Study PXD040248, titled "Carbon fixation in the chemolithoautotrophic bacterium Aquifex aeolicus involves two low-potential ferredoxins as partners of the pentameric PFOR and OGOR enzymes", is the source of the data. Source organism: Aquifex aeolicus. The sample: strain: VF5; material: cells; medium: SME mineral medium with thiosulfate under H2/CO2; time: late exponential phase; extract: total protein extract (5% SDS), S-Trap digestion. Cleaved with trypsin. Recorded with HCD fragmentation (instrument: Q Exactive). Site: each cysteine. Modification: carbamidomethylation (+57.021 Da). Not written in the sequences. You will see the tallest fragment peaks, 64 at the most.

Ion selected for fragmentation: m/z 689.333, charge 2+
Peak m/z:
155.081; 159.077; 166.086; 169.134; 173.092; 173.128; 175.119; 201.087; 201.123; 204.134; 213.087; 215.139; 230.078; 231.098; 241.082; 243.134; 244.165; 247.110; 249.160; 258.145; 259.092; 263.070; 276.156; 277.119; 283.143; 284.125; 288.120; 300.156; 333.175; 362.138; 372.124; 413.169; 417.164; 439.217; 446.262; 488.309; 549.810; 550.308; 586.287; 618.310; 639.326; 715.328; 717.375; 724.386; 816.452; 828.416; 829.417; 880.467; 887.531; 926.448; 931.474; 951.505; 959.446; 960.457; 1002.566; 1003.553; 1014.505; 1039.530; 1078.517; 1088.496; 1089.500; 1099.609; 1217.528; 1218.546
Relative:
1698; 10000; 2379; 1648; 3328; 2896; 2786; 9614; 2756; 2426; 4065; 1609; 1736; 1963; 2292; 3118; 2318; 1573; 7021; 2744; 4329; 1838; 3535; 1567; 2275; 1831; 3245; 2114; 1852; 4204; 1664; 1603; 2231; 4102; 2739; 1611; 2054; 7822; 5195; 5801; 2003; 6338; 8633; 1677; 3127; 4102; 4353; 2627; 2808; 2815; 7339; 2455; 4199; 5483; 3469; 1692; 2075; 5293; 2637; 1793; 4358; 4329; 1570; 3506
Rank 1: AEVM(+15.99)DVVGDIEGK
Certainty: very high, 99%
Modified residues: oxidation on M4
Formula: C57H96N14O23S
Calculated mass: 1376.6493 Da
Share of listed intensity explained: 26%
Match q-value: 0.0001
Taxon: Aquifex aeolicus
Measured neutral mass: 1376.651 Da
Stretches of unproven order: A1-E2, G8-D9, G12-K13
Peak assignments:
- 173.092: a2
- 201.087: b2
- 204.134: y2
- 300.156: b3
- 333.175: y3
- 362.138: int(VM(+15.99)D)
- 446.262: y4
- 618.310: y6
- 717.375: y7
- 816.452: y8
- 931.474: y9
- 1014.505: y10-CH4SO
- 1078.517: y10
Probably co-isolated: SAEEMIEFYEK/2 at m/z 688.31, with b2 159.077, y2 276.156, b3 288.120, b4 417.164, y3 439.217, y4 586.287, y5 715.328, y6 828.416, y8 1088.496